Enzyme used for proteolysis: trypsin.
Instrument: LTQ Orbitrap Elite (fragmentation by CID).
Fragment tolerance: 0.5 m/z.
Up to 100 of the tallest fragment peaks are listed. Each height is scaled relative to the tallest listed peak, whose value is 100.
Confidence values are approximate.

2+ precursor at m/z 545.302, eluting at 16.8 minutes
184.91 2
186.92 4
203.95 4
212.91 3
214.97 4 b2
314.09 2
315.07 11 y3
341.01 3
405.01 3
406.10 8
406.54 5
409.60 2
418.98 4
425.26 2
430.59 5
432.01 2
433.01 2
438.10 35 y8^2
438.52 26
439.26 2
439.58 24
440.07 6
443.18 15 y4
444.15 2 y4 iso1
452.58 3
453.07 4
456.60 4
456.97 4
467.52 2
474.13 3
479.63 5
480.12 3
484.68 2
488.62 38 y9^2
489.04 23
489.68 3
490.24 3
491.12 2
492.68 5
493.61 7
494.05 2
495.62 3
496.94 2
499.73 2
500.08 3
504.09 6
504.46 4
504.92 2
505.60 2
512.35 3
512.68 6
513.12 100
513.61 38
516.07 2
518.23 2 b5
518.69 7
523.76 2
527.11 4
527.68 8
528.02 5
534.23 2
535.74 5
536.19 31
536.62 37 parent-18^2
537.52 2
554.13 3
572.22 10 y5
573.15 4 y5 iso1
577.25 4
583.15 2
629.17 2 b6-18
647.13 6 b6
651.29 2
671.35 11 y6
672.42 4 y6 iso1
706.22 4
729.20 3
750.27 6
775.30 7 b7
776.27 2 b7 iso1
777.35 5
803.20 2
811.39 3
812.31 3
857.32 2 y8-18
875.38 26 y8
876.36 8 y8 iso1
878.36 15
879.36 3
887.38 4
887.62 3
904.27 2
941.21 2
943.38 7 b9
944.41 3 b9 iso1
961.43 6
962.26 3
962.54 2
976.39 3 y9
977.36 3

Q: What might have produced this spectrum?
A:
  ITGM[+15.9949]VEKPAK: 99%

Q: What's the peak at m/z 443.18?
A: m/z 443.18 is labelled y4, which refers to the last 4 residues (KPAK), charge 1+.